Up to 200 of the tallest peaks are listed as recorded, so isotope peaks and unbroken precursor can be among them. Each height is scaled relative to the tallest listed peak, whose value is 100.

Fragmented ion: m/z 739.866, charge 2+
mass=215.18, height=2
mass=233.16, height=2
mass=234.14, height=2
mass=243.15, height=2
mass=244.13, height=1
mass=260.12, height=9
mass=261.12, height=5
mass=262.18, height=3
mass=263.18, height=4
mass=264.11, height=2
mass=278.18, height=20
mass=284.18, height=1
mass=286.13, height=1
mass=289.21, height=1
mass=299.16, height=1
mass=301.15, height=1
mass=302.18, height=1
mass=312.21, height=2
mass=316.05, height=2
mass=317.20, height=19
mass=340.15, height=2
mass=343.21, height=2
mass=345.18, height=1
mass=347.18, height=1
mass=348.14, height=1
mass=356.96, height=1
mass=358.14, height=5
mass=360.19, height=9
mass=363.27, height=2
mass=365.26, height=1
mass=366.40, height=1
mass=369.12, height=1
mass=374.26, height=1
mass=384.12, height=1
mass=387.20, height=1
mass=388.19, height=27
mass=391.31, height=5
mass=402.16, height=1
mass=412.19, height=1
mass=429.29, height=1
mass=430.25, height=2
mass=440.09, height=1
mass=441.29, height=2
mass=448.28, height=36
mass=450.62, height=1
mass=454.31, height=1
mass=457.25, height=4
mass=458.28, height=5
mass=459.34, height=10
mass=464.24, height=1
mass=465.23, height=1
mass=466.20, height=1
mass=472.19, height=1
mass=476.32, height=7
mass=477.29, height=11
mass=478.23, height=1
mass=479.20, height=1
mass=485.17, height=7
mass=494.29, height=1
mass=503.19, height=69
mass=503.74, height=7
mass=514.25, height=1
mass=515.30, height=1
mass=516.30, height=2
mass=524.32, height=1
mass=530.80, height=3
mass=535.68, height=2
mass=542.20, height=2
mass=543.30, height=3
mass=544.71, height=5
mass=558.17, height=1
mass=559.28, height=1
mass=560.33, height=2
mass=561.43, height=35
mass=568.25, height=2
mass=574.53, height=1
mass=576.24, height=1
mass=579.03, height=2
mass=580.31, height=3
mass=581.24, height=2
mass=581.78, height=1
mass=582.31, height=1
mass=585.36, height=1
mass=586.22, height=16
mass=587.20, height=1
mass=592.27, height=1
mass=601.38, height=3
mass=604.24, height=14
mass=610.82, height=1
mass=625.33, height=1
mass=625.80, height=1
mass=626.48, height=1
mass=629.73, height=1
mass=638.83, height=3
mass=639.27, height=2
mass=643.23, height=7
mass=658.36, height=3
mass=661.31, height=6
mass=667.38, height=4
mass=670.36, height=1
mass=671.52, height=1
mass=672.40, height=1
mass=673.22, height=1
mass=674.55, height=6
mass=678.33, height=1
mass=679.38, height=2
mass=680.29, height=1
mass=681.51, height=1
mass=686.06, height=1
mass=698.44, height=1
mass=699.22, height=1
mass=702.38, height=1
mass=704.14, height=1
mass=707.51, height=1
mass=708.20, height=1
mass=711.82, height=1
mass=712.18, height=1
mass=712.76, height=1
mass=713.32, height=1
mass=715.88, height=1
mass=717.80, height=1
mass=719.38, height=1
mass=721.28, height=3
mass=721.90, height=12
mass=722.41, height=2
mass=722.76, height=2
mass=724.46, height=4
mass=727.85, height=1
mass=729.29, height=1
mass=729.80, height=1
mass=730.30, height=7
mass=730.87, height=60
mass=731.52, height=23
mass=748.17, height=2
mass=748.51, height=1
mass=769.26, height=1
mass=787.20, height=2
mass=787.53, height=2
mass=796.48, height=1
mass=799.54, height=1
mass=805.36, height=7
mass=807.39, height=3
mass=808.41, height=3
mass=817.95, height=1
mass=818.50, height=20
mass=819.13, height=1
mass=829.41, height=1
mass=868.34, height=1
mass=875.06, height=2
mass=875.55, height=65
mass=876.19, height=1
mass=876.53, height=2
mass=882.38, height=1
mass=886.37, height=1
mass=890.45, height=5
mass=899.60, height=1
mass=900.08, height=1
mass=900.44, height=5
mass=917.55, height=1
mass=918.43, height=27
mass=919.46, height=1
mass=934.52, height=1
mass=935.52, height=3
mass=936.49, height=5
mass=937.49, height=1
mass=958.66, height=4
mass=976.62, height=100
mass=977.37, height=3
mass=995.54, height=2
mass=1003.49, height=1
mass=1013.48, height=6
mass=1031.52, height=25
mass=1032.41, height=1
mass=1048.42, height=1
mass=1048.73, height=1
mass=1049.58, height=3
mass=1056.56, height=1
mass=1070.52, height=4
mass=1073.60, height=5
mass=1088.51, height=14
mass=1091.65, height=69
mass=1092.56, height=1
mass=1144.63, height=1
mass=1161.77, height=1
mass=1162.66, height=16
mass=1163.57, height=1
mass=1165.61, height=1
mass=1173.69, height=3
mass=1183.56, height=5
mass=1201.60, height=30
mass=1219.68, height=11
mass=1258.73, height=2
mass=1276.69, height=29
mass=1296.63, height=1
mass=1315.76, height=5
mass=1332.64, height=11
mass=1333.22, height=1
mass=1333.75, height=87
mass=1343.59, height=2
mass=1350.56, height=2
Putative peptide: QMKEAMQEDKLK - medium, 80%
Precursor neutral mass: 1477.717 Da
What each peak is: y4 at 503.19 | y9 at 1091.65 | b8 at 976.62 | b11 at 1332.64 | y11-NH3 at 1333.75 | b11-NH3 at 1315.76 | a3 at 360.19 | a5 at 560.33 | b2 or y2 at 260.12 | b3 or y3 at 388.19 | b10-H2O or y10-H2O at 1201.60 | y10 or b10 at 1219.68 | p-H2O^2 at 730.87 | y9 iso1 at 1092.56

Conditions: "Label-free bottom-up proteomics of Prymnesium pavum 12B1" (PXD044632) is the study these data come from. The sample is from Prymnesium parvum. Sample details: strain: 12B1; material: lyophilized cell pellet; extract: tryptic peptides (urea/SDS lysate). Proteins were subjected to digestion with trypsin. Run on Orbitrap Fusion, fragmented with CID. The fragment scans are low resolution (about ±0.5 m/z).